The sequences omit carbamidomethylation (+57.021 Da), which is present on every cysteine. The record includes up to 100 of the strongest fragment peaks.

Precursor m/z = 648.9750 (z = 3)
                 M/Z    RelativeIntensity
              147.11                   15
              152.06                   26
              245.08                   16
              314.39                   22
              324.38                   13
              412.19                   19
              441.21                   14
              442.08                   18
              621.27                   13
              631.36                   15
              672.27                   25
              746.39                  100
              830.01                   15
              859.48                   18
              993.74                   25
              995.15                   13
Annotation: 147.11 = y1, 631.36 = y5, 746.39 = y6, 859.48 = y7, 412.19 = b4, 672.27 = b6
Candidate: NPEAMEVEDAIDEEILK
Confidence: 0.90
Modifications: none
Chemical formula: C82H133N19O33S
Theoretical neutral mass: 1943.9034 Da
Precursor error: -0.1 ppm
Intensity explained: 52%
Protein's organism: Caenorhabditis elegans
Residues whose order the peaks leave open: N1-A4, M5-E6, V7-A10, E13-L16

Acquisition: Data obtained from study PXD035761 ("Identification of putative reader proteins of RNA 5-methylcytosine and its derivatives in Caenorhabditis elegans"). The specimen is from Caenorhabditis elegans. Experimental condition: material: whole worm lysate, RNA bait pulldown; time: gravid adult; medium: NGM plates with E. coli HB101. Digestion protease: trypsin. Run on Q Exactive. Note that fragments of known charge are reported as if singly charged.